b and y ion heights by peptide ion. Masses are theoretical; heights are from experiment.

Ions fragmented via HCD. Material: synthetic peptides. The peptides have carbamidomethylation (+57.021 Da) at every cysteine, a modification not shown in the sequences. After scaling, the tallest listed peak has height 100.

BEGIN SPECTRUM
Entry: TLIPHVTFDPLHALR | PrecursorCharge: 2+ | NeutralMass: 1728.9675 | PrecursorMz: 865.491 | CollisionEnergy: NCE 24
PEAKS
[215.14,4] <b2+>
[661.40,7] <b6+>
[701.88,100] <y12++>
[706.44,14] <y6+>
[758.43,11] <y13++>
[1024.55,7] <b9+>
[1069.58,11] <y9+>
[1168.65,4] <y10+>
[1402.76,7] <y12+>
END SPECTRUM

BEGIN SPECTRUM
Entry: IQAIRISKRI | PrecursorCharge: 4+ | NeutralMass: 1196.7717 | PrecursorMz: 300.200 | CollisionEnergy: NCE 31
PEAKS
[132.10,1] <y1+>
[242.15,1] <b2+>
[252.17,3] <y4++>
[288.20,13] <y2+>
[295.87,2] <y7+++>
[319.55,4] <y8+++>
[356.23,18] <b9+++>
[386.76,100] <y6++>
[391.75,2] <b7++>
[416.30,21] <y3+>
[426.27,3] <b4+>
[443.30,47] <y7++>
[478.82,27] <y8++>
[503.33,60] <y4+>
[582.37,2] <b5+>
[616.41,19] <y5+>
END SPECTRUM

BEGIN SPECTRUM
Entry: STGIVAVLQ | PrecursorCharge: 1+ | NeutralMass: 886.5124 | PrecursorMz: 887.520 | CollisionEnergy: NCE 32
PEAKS
[147.08,33] <y1+>
[189.09,5] <b2+>
[246.11,17] <b3+>
[260.16,52] <y2+>
[359.19,52] <b4+>
[430.27,17] <y4+>
[458.26,39] <b5+>
[529.30,100] <b6+>
[628.37,34] <b7+>
END SPECTRUM

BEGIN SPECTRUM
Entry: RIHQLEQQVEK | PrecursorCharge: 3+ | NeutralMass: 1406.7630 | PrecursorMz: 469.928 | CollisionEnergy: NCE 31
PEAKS
[147.11,28] <y1+>
[204.13,15] <b3++>
[268.16,90] <b4++>
[270.19,14] <b2+>
[276.16,18] <y2+>
[324.70,21] <b5++>
[375.22,20] <y3+>
[389.22,28] <b6++>
[407.25,100] <b3+>
[453.25,51] <b7++>
[503.28,21] <y4+>
[517.28,43] <b8++>
[535.31,49] <b4+>
[566.81,5] <b9++>
[569.80,3] <y9++>
[631.34,24] <y5+>
[648.39,12] <b5+>
[760.38,45] <y6+>
[777.44,20] <b6+>
[873.47,27] <y7+>
[905.50,14] <b7+>
[1001.53,4] <y8+>
[1033.55,6] <b8+>
END SPECTRUM